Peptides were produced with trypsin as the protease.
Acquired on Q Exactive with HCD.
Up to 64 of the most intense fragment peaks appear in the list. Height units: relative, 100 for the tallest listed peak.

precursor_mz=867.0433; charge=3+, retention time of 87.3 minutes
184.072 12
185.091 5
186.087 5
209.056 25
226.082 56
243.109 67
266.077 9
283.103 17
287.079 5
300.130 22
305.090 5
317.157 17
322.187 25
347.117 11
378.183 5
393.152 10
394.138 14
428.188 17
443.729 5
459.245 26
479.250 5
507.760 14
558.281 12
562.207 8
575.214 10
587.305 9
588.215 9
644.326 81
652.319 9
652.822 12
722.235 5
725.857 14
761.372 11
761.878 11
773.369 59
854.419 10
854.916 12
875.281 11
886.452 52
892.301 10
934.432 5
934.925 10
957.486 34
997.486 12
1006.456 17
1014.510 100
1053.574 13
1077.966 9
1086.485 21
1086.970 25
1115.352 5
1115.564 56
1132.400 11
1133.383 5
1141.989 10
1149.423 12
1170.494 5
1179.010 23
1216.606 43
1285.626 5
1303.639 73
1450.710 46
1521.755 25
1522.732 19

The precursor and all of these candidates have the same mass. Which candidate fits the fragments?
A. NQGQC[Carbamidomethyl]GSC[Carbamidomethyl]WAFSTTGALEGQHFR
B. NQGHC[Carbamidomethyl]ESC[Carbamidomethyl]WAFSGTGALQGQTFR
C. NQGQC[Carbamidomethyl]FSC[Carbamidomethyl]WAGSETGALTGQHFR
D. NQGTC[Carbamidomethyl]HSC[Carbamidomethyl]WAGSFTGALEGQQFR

Answer: A

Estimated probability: 0.99
Peak labels: 1014.510 is y(9); 644.326 is y(5); 1303.639 is y(12); 243.109 is b(2); 773.369 is y(6); 226.082 is b(2)-NH3; 1115.564 is y(10); 886.452 is y(7); 1450.710 is y(13); 1216.606 is y(11); 957.486 is y(8); 459.245 is y(3); 1521.755 is y(14); 322.187 is y(2); 1179.010 is y(21)^2; 300.130 is b(3); 1086.485 is y(19)^2; 283.103 is b(3)-NH3; 1006.456 is y(18)^2; 428.188 is b(4); 507.760 is y(9)^2; 725.857 is y(13)^2; 854.916 is y(15)^2 iso1; 997.486 is y(9)-NH3; 1149.423 is b(10); 652.822 is y(12)^2 iso1; 558.281 is y(10)^2; 347.117 is internal-C[Carbamidomethyl]W; 761.878 is y(14)^2 iso1; 1132.400 is b(10)-NH3; 761.372 is y(14)^2; 875.281 is b(8)-NH3; 1141.989 is y(20)-NH3^2; 854.419 is y(15)^2; 892.301 is b(8); 652.319 is y(12)^2; 588.215 is b(5); 587.305 is y(4); 1077.966 is y(19)-NH3^2; 305.090 is internal-C[Carbamidomethyl]GS; 443.729 is y(7)^2; 378.183 is y(6)-H2O^2; 1170.494 is y(21)-NH3^2; 934.432 is y(16)^2; 186.087 is internal-QG; 287.079 is internal-C[Carbamidomethyl]GS-H2O; 1285.626 is y(12)-H2O; 479.250 is y(8)^2